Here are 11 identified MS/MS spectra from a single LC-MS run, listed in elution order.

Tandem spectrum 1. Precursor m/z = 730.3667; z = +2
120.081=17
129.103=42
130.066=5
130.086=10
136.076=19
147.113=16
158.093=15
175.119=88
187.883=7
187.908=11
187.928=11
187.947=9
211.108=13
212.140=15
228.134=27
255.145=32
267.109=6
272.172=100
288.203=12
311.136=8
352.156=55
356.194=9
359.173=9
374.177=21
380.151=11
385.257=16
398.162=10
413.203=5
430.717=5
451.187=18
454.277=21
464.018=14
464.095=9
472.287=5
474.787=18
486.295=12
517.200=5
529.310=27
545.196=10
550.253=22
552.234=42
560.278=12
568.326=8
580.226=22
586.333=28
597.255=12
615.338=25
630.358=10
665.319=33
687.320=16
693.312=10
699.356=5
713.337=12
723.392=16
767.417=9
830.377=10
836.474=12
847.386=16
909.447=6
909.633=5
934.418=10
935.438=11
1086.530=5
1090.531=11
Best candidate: VQQAELHTGSLPR plus an aluminium ion in place of three protons (+23.958 Da), site not determined
Match probability: 0.90
Taxon: Homo sapiens
Neutral mass: 1458.719 Da
Ion assignments:
y2: 272.172
y1: 175.119
a5: 552.234
a6: 665.319
y2-NH3: 255.145
b2: 228.134
y5: 529.310
b5: 580.226
y4-H2O: 454.277
y3: 385.257
y1-NH3: 158.093
b2-NH3: 211.108
y6: 630.358
b6: 693.312
b7: 830.377
y7: 767.417
b3: 356.194
y4: 472.287
y10-H2O: 1086.530

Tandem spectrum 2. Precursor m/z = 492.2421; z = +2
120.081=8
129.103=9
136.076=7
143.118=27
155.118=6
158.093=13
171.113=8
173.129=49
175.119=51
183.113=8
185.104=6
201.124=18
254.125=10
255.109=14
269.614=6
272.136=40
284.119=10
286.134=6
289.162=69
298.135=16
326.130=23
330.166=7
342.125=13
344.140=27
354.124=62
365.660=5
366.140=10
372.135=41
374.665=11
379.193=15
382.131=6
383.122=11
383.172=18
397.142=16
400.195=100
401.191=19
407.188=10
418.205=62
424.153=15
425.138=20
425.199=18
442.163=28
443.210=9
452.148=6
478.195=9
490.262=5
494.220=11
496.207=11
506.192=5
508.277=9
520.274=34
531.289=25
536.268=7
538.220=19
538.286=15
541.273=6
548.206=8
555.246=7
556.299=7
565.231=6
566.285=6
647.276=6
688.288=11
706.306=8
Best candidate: SIEVIENR plus an aluminium ion in place of three protons (+23.958 Da), site not determined
Match probability: 0.90
Taxon: Homo sapiens
Neutral mass: 982.470 Da
Ion assignments:
y3-H2O: 400.195
y2: 289.162
b3: 354.124
y3: 418.205
y1: 175.119
a2: 173.129
y2-NH3: 272.136
y4: 531.289
a3: 326.130
b2: 201.124
y1-NH3: 158.093
b2-H2O: 183.113

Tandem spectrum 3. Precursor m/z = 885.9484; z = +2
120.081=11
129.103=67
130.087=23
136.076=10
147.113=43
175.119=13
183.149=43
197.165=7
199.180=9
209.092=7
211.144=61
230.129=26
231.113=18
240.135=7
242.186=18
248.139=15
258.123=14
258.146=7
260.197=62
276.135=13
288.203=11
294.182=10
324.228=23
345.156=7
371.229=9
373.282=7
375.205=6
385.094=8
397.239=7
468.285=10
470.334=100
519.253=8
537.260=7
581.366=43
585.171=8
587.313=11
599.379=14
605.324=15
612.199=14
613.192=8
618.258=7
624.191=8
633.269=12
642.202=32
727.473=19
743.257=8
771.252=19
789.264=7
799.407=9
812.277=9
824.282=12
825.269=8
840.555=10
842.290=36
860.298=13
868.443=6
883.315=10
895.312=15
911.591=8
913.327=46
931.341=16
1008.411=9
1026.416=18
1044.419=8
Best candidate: QFSSADEAALKEPIIK + an aluminium ion in place of three protons (+23.958 Da) (site open)
Match probability: 0.90
Taxon: Homo sapiens
Neutral mass: 1769.882 Da
Ion assignments:
y4: 470.334
y1-H2O: 129.103
y2: 260.197
internal PI: 211.144
b9-H2O: 913.327
y1: 147.113
internal PI-CO: 183.149
y5-H2O: 581.366
b8-H2O: 842.290
internal PII: 324.228
y1-NH3: 130.087
b7-H2O: 771.252
y6: 727.473
b10-H2O: 1026.416
y2-H2O: 242.186
b9: 931.341
a2: 248.139
b2-H2O: 258.123
y5: 599.379
b2: 276.135
b8: 860.298
imm F: 120.081
y7: 840.555
internal LKEP: 468.285
internal LKE: 371.229
internal SSAD[Cation:Al]: 385.094
b10: 1044.419
y8: 911.591
internal KE-H2O: 240.135
y3: 373.282
b7: 789.264
internal KE: 258.146
b3-H2O: 345.156

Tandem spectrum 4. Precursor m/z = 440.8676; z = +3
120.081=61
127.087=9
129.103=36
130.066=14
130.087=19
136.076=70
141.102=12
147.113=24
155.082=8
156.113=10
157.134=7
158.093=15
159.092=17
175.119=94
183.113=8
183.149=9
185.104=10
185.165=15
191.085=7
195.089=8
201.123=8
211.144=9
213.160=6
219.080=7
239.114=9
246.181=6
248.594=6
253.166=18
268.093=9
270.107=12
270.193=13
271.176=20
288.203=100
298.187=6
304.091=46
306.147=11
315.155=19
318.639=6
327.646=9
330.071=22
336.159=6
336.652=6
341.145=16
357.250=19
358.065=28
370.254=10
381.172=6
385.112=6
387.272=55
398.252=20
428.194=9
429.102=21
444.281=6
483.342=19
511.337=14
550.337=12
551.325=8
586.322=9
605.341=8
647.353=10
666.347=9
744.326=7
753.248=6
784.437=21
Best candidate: M[Oxidation]ADALDNYVIR plus an aluminium ion in place of three protons (+23.958 Da), site not determined
Match probability: 0.90
Taxon: Homo sapiens
Neutral mass: 1319.581 Da
Ion assignments:
y2: 288.203
y1: 175.119
imm Y: 136.076
y3: 387.272
b3: 358.065
a3: 330.071
b4: 429.102
y2-NH3: 271.176
y1-NH3: 158.093
internal VI-CO: 185.165
y2-H2O: 270.193
y4: 550.337
y5-NH3: 647.353
b2-CH4SO: 155.082
a2: 191.085
b2: 219.080
internal VI: 213.160
b7-H2O: 753.248

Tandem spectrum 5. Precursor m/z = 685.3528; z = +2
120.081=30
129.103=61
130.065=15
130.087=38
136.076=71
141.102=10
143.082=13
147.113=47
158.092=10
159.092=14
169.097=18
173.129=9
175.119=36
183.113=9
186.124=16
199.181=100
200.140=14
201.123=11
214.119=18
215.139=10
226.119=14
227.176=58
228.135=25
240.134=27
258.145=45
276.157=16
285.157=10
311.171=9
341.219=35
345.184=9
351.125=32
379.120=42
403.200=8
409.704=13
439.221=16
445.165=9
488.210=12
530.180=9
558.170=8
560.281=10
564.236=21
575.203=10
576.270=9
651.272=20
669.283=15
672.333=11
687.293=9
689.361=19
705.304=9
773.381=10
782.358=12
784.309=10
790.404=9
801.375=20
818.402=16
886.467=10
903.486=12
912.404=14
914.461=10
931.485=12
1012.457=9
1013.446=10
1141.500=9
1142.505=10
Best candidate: ILNVPQELYEK, carrying an aluminium ion in place of three protons (+23.958 Da) at an undetermined site
Match probability: 0.90
Taxon: Homo sapiens
Neutral mass: 1368.691 Da
Ion assignments:
a2: 199.181
imm Y: 136.076
y1-H2O: 129.103
b2: 227.176
y1: 147.113
y2-H2O: 258.145
internal PQE[Cation:Al]: 379.120
y1-NH3: 130.087
b3: 341.219
internal LN: 228.135
b7-NH3: 801.375
internal NV: 214.119
y3: 439.221
y2: 276.157
b7: 818.402
internal NV-CO: 186.124
internal LN-CO: 200.140
y7-H2O: 912.404
internal PQ: 226.119
b8: 931.485
a8: 903.486
internal PQE[Cation:Al]LYE: 784.309
b8-NH3: 914.461
y8-NH3: 1012.457
internal NVP: 311.171
y5-H2O: 687.293
y5: 705.304
a7: 790.404

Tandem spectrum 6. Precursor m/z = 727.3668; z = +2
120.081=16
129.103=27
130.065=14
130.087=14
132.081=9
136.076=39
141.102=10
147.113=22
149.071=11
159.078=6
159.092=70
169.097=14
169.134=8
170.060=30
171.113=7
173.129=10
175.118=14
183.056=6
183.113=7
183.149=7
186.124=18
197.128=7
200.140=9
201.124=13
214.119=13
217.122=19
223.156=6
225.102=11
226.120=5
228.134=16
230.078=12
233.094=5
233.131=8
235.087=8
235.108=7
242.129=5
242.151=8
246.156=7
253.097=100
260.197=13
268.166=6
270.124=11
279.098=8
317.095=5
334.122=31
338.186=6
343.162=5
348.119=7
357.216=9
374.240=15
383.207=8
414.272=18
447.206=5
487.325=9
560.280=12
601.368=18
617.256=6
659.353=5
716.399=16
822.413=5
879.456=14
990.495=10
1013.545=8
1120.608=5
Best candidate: WM[Oxidation]IQYN[Deamidated]NLNLK
Match probability: 0.90
Modified residues: oxidation on M2 and deamidation on N6
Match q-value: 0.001
Taxon: Homo sapiens
Neutral mass: 1452.719 Da
Residues the ladder does not order: W1-M2
Ion assignments:
imm W: 159.092
imm Y: 136.076
b2: 334.122
y1-H2O: 129.103
y1: 147.113
y5: 601.368
y6: 716.399
y3: 374.240
y1-NH3: 130.087
y7: 879.456
y2: 260.197
b2-CH4SO: 270.124
y8-NH3: 990.495
y4: 487.325
y3-NH3: 357.216
b3-CH4SO: 383.207
y9: 1120.608
b3: 447.206
internal N[Deamidated]NL: 343.162

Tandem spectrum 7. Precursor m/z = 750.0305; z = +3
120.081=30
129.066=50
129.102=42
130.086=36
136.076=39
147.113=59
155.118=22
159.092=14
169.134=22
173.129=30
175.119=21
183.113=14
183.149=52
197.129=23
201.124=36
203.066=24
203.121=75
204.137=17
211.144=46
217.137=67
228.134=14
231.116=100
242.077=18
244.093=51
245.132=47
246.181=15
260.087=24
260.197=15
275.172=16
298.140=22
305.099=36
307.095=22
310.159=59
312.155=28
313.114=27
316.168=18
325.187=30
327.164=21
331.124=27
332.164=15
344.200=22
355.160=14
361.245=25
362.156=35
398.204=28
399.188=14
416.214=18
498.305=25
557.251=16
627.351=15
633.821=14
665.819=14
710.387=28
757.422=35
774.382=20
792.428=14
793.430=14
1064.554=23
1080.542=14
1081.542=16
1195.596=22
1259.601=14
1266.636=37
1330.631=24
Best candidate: AGDSLMVMIAMK[Biotin]M[Oxidation]EHTIK
Match probability: 0.85
Modified residues: biotinylation on K12 and oxidation on M13
Taxon: Homo sapiens
Neutral mass: 2247.070 Da
Residues the ladder does not order: A1-G2, L5-I9, M11-K12
Ion assignments:
y1: 147.113
b3: 244.093
b2: 129.066
y1-H2O: 129.102
y9-CH4SO: 1266.636
y1-NH3: 130.086
internal MVM: 362.156
y6-CH4SO: 710.387
b4-H2O: 313.114
b4: 331.124
y3: 361.245
y4: 498.305
internal GDS: 260.087
y9: 1330.631
y7-CH4SO: 1064.554
internal LMV: 344.200
y8-CH4SO: 1195.596
y6: 774.382
internal MIA: 316.168
internal GDS-H2O: 242.077
y5: 627.351
internal SLM: 332.164
y2: 260.197
y9-CH4SO 2+: 633.821
y8: 1259.601
y9 2+: 665.819

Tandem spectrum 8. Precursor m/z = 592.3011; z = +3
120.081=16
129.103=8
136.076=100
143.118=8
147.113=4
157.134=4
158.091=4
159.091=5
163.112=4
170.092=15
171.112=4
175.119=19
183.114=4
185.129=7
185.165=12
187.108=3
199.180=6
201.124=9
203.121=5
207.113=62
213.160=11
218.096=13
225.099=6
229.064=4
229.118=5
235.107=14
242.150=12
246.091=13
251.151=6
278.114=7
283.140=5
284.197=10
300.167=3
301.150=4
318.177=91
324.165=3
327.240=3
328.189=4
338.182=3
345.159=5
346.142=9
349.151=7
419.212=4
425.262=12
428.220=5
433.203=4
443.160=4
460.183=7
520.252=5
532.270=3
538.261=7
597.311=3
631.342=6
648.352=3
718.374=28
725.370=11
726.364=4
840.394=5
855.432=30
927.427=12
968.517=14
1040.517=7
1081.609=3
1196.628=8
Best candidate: AYNMVDIIHSVVDE[Methyl]R
Match probability: 0.90
Modified residues: methylation on E14
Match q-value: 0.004
Taxon: Homo sapiens
Neutral mass: 1773.881 Da
Residues the ladder does not order: A1-Y2
Ion assignments:
imm Y: 136.076
y2: 318.177
a2: 207.113
y7: 855.432
y6: 718.374
y1: 175.119
b2: 235.107
y8: 968.517
internal NM: 246.091
internal NM-CO: 218.096
internal MVD: 346.142
internal DI-CO: 201.124
y10: 1196.628
b3: 349.151
internal YN: 278.114
internal NMVD: 460.183
internal HS: 225.099
y5: 631.342
internal IH: 251.151
internal NMV: 345.159
y7 2+: 428.220
b9-H2O 2+: 520.252
internal DI: 229.118
y2-NH3: 301.150
internal VDI: 328.189
y7-H2O 2+: 419.212
y1-NH3: 158.091
y3: 433.203
internal IHS: 338.182
y2-H2O: 300.167
y4: 532.270
internal HSV: 324.165
y9: 1081.609
y11 2+: 648.352
internal SV: 187.108

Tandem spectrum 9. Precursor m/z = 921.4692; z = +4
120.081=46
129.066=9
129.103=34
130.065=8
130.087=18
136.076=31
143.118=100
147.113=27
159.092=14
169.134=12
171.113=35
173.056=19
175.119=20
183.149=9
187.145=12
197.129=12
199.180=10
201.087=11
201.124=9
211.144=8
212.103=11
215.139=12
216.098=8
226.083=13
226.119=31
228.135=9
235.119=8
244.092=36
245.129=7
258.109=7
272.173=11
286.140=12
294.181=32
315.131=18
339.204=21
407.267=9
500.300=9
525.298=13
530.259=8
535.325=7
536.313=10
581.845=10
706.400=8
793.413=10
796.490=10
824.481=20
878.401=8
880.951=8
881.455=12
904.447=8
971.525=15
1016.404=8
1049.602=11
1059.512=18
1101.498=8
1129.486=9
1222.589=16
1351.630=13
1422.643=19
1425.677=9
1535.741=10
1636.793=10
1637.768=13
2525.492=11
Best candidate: AVN[Deamidated]GAENDPFVRPNLPQLLTLAEYHEQEEIFK
Match probability: 0.85
Modified residues: deamidation on N3
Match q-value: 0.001
Taxon: Homo sapiens
Neutral mass: 3681.848 Da
Residues the ladder does not order: A1-V2, G4-L19, H25-E26, Q27-E28
Ion assignments:
a2: 143.118
imm F: 120.081
internal EN: 244.092
b2: 171.113
y1-H2O: 129.103
y2: 294.181
internal PQ: 226.119
imm Y: 136.076
y1: 147.113
internal LPQ: 339.204
y11: 1422.643
internal N[Deamidated]G: 173.056
y8: 1059.512
internal AEN: 315.131
y1-NH3: 130.087
y9: 1222.589
y10: 1351.630
internal EN-H2O: 226.083
internal LT-H2O: 197.129
internal LT-CO: 187.145
internal LT: 215.139
b3: 286.140
internal PN: 212.103
internal AE: 201.087
y13: 1636.793
y6: 793.413
y12: 1535.741
y4: 536.313
internal LP-CO: 183.149
internal PFVR: 500.300
internal NL: 228.135
internal GA: 129.066
y3: 407.267
y8 2+: 530.259
internal LP: 211.144
internal EN-CO: 216.098
y7-H2O: 904.447
internal EQ: 258.109
internal PF: 245.129

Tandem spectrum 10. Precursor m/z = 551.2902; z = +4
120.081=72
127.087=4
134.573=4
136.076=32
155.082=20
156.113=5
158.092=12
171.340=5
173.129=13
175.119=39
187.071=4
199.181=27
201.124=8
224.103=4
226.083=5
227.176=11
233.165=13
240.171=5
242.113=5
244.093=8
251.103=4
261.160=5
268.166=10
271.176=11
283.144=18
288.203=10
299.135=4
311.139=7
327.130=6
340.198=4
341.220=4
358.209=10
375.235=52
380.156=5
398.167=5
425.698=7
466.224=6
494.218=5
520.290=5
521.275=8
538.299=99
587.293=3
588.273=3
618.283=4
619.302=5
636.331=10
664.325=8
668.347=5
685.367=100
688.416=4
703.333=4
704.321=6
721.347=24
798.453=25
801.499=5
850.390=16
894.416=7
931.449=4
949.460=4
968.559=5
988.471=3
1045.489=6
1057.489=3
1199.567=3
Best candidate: LLNETLGEVGSPGLLFYSLR and an aluminium ion in place of three protons (+23.958 Da), position not fixed by the fragments
Match probability: 0.90
Taxon: Homo sapiens
Neutral mass: 2201.132 Da
Ion assignments:
y5: 685.367
y4: 538.299
imm F: 120.081
y3: 375.235
y1: 175.119
imm Y: 136.076
a2: 199.181
y6: 798.453
internal PG: 155.082
internal FY-CO: 283.144
internal LF-CO: 233.165
internal SL-CO: 173.129
y1-NH3: 158.092
b2: 227.176
y2-NH3: 271.176
y3-NH3: 358.209
internal PGL: 268.166
y2: 288.203
internal SL: 201.124
y4-NH3: 521.275
b8: 894.416
internal FY: 311.139
a4: 466.224
y5-NH3: 668.347
b4: 494.218
y4-H2O: 520.290
internal GSP: 242.113
internal LF: 261.160
y8: 968.559
internal PG-CO: 127.087
b3: 341.220
internal YS: 251.103
internal GSP-H2O: 224.103
internal GSPG: 299.135
internal GE: 187.071

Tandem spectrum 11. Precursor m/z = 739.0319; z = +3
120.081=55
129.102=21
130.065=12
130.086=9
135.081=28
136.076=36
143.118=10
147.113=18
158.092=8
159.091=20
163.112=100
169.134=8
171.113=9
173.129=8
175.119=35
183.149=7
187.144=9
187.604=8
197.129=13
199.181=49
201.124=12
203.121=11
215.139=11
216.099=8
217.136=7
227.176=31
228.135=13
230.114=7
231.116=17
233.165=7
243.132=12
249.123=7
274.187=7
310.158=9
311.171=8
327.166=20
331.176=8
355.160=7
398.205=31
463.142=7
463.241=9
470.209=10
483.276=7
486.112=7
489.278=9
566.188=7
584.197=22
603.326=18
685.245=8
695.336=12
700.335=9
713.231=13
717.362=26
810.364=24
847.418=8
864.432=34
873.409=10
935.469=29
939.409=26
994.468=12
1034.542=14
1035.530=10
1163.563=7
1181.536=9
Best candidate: LLLEAMDELEVAFNNTNVR plus an aluminium ion in place of three protons (+23.958 Da), site not determined
Match probability: 0.90
Taxon: Homo sapiens
Neutral mass: 2214.074 Da
Ion assignments:
imm F: 120.081
a2: 199.181
y1: 175.119
y7: 864.432
b2: 227.176
y8: 935.469
b8: 939.409
y6: 717.362
b7: 810.364
y5: 603.326
y9: 1034.542
b6: 695.336
y6-NH3: 700.335
y4: 489.278
b10: 1181.536
y1-NH3: 158.092
y2: 274.187

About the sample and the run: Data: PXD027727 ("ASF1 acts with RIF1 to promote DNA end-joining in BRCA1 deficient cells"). The sample material stems from Homo sapiens. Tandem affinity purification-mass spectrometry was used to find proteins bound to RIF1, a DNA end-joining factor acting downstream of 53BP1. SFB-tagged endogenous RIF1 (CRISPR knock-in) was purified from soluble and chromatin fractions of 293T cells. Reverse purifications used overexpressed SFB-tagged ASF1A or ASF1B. Sample details: strain: HEK293T; material: cells; genotype: overexpression of SFB-tagged ASF1A; treatment: bait: SFB-ASF1A; extract: tandem affinity purification. Protein digestion was performed with trypsin. Fragmentation: HCD; instrument: Q Exactive HF.